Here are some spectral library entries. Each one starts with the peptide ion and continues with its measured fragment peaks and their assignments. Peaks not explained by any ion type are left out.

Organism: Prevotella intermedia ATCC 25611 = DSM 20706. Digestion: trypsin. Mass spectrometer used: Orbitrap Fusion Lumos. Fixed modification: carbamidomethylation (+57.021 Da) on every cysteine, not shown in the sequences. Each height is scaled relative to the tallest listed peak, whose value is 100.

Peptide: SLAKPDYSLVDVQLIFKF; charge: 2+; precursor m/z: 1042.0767
120.080;30 = immonium F
136.075;27 = immonium Y
173.128;51 = a2
201.123;100 = b2
272.160;18 = b3
276.171;60 = y2-H2O
294.181;51 = y2
441.248;26 = y3
554.331;15 = y4
595.310;26 = b11++
862.435;29 = b8
975.514;28 = b9
1189.610;43 = b11
1288.678;13 = b12
1416.718;66 = b13
1683.901;52 = y14
Confidence: 99%